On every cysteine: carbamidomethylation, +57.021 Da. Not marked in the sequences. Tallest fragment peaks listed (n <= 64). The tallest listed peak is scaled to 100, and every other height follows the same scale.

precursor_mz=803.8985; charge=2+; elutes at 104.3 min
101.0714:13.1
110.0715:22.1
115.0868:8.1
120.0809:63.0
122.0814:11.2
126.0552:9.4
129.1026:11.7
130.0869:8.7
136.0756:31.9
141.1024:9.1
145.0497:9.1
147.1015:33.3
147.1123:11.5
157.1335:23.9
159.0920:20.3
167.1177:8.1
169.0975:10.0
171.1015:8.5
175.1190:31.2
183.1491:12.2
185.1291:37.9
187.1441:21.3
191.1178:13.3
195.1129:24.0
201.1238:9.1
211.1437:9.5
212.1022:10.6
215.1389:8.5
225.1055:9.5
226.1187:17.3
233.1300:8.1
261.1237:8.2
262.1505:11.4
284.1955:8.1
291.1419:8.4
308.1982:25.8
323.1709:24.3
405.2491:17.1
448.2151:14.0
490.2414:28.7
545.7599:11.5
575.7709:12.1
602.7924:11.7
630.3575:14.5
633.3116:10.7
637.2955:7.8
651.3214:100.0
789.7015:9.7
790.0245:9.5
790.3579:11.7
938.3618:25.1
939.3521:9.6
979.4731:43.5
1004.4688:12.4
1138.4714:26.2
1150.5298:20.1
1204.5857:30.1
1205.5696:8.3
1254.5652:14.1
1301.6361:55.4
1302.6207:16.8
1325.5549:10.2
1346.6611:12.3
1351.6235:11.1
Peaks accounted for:
m/z 175.1190: y1 +R
m/z 633.3116: y5
m/z 1004.4688: y8 +EEL
m/z 1254.5652: y10 +SY
m/z 1351.6235: y11 +P
m/z 185.1291: b2 +IA
m/z 1150.5298: y9-NH3
m/z 575.7709: y9-NH3++
m/z 167.1177: b2-H2O
m/z 157.1335: a2
m/z 101.0714: imm. Q
m/z 136.0756: imm. Y
Top hit: IAAPSYEELCGQIR
Confidence in the match: likely, 80%
Precursor neutral mass: 1605.782 Da

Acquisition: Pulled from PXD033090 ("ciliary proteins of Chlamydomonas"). Material from Chlamydomonas reinhardtii was analysed. The sample: strain: 21gr (CC-1690, mt+); genotype: wild type; material: cilia. The protease here was trypsin. Run on Q Exactive HF, fragmented with HCD.